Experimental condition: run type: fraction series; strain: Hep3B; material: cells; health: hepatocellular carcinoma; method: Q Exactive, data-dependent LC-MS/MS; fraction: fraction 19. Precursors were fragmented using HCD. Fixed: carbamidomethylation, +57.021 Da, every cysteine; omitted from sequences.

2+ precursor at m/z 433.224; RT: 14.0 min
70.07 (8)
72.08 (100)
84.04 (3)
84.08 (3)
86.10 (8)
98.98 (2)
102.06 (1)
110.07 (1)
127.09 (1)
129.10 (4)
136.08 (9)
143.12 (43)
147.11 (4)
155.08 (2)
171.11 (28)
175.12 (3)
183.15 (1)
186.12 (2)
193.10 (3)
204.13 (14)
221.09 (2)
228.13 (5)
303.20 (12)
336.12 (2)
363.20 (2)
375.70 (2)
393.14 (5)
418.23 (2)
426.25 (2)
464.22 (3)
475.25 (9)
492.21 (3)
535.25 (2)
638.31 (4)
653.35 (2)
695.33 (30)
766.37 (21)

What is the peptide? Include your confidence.
VAGYGDVGK
Reliability: confident

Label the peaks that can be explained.
72.08 = Imm-V; 84.08 = Imm-K-NH3; 129.10 = y1-H2O+; 136.08 = Imm-Y; 143.12 = a2+; 147.11 = y1+; 171.11 = b2+; 186.12 = y2-H2O+; 193.10 = int. GY-CO; 204.13 = y2+; 221.09 = int. GY; 228.13 = b3+; 303.20 = y3+; 336.12 = int. YGD; 393.14 = int. GYGD; 418.23 = y4+; 475.25 = y5+; 638.31 = y6+; 695.33 = y7+; 766.37 = y8+

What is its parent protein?
Adenosylhomocysteinase (AHCY, P23526), residues 218 to 226.

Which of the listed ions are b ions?
b2 and b3.